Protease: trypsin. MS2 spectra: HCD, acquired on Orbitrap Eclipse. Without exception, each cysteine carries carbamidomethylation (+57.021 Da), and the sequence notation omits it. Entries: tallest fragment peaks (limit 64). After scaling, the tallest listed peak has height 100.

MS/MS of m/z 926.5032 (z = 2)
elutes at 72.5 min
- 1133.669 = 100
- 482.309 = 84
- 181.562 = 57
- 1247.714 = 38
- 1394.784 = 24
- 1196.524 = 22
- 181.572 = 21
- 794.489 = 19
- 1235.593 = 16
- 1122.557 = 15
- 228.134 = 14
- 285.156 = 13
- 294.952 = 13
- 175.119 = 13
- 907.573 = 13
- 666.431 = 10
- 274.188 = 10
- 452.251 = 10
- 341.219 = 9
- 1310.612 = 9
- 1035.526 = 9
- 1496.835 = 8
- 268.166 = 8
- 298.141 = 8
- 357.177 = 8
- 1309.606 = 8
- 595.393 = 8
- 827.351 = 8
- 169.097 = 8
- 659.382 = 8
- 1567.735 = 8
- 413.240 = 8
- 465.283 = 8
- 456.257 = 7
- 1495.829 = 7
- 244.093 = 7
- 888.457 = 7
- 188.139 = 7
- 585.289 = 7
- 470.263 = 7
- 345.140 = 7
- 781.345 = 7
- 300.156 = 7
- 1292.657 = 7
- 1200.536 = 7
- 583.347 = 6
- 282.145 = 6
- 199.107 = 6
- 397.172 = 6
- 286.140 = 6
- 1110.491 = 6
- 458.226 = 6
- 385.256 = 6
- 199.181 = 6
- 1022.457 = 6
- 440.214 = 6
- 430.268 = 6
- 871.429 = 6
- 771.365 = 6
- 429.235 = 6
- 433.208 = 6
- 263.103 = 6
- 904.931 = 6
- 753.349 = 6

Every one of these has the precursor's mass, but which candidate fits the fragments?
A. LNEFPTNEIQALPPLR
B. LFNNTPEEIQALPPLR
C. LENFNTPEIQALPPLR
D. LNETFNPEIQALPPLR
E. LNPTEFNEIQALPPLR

The answer is D, LNETFNPEIQALPPLR. Per candidate, the matched b and y ions number 10 for A, 7 for B, 10 for C, 14 for D and 8 for E.

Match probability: 99%
Identified fragments:
mz,ion
175.119,y_1
385.256,y_3
482.309,y_4
595.393,y_5
666.431,y_6
794.489,y_7
907.573,y_8
1133.669,y_10
1247.714,y_11
1394.784,y_12
1495.829,y_13
228.134,b_2
357.177,b_3
458.226,b_4
465.283,y_4-NH3
440.214,b_4-H2O
244.093,NE internal
345.140,NET internal
1496.835,y_13 iso1